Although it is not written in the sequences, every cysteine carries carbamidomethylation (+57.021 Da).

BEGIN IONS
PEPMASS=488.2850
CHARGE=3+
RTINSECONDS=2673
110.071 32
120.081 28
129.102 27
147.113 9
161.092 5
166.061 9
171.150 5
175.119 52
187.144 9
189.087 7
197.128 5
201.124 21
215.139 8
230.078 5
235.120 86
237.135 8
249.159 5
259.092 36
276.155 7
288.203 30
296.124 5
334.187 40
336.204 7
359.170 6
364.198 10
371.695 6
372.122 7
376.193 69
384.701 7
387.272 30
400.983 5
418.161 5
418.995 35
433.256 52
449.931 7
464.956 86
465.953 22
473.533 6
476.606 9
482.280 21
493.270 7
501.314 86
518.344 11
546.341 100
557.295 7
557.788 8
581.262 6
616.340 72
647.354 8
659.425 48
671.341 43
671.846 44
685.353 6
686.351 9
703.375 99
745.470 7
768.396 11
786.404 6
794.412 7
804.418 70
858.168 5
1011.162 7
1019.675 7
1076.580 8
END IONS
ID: PHVVLLTSDNVIR
Confidence in the match: almost certain, 99%
Mods: none | Chemical formula: C65H111N19O19 | Monoisotopic mass: 1461.8304 Da | Protein's organism: Homo sapiens | Stretches of unproven order: P1-H2
Annotated peaks: [(110.07, "immonium H"), (161.09, "int TS-CO"), (175.12, "y1"), (187.14, "int LT-CO"), (189.09, "int TS"), (197.13, "int LT-H2O"), (215.14, "int LT"), (230.08, "int DN"), (235.12, "b2"), (237.14, "int HV"), (288.20, "y2"), (334.19, "b3"), (336.20, "int HVV"), (387.27, "y3"), (433.26, "b4"), (482.28, "precursor-H2O^3"), (501.31, "y4"), (518.34, "a5"), (546.34, "b5"), (616.34, "y5"), (659.43, "b6"), (686.35, "y6-NH3"), (703.38, "y6"), (786.40, "y7-H2O"), (804.42, "y7"), (1076.58, "b10")]

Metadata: The analysed material came from Homo sapiens. Which fragmentation method? HCD.